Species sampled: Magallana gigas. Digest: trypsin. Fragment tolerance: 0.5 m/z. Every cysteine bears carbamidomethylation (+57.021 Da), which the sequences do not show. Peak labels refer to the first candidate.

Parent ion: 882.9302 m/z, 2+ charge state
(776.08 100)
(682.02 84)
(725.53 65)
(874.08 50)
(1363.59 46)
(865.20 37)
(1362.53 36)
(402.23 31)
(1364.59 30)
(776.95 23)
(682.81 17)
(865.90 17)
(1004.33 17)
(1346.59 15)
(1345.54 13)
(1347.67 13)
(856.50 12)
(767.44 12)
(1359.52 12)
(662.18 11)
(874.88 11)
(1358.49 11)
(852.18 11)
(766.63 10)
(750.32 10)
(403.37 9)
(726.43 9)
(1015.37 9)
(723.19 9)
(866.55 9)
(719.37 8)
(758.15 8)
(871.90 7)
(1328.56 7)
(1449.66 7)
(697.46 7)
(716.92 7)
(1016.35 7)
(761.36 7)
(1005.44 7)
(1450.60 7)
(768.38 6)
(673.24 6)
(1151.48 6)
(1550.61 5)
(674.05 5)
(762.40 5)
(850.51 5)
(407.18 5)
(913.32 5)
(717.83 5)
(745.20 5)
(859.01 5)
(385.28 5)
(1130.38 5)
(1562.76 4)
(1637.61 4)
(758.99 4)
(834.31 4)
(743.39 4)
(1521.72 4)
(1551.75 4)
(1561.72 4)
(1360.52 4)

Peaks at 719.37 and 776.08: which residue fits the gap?
gap=56.71; residue=glycine (G); residue mass=57.02

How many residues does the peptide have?
Residues: 17.

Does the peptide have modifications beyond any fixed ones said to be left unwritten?
None.

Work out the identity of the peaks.
y8	776.08
y13(2+)	682.02
y14(2+)	725.53
p-H2O(2+)	874.08
b13	1363.59
y13	1362.53
y4	402.23
b13+i	1364.59
y8+i	776.95
y10	1004.33
b13-NH3	1346.59
b13-H2O or y13-NH3	1345.54
b13-NH3+i	1347.67
y6	662.18
y4+i	403.37
y7	719.37
y8-H2O	758.15
y14	1449.66
b7	761.36
y10+i	1005.44
y14+i	1450.60
y11	1151.48
y15	1550.61
b15+i	1562.76
y8-H2O+i	758.99
b7-H2O	743.39
y15+i	1551.75
b15	1561.72

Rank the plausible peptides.
TITSPNFNNGGPYPTGK [very strong, 99%]

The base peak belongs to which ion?
The ion observed at m/z 776.08 is y8. It represents the last 8 residues (GGPYPTGK), charge 1+.

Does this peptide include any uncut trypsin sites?
The peptide contains none.